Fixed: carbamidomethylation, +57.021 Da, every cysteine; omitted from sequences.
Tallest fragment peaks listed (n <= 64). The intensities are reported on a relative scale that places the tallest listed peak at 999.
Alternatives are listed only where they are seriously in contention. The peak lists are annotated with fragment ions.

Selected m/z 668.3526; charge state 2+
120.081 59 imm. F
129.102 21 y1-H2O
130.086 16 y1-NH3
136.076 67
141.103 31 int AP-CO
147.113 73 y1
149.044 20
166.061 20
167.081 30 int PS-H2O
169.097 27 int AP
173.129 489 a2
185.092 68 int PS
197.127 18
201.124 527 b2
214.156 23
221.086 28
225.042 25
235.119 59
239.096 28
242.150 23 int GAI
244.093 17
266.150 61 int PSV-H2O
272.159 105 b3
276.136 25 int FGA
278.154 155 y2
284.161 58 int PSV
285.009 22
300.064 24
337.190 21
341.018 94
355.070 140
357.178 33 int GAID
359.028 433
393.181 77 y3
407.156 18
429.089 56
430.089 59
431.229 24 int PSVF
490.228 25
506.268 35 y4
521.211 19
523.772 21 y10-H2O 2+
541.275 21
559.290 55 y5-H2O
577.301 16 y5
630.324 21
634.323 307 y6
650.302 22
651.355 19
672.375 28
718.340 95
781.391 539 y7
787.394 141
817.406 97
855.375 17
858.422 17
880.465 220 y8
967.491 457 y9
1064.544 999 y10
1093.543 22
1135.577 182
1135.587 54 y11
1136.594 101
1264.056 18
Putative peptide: SIAPSVFGAIDMK
Probability: 0.99
Modifications: none
Backbone bonds with an ion: 11 of 12
Order taken from the database: S1-I2

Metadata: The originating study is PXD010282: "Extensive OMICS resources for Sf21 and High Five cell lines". Organisms in this study: Spodoptera frugiperda and Trichoplusia ni. Conditions of this sample: strain: High Five; material: cells; extract: tryptic peptides, high pH reversed-phase prefractionated; method: MaxQuant Andromeda peak list, HCD FTMS. Cleavage enzyme: trypsin. These are deconvoluted peaks, so an ion of higher charge, the precursor included, can appear at its 1+ m/z.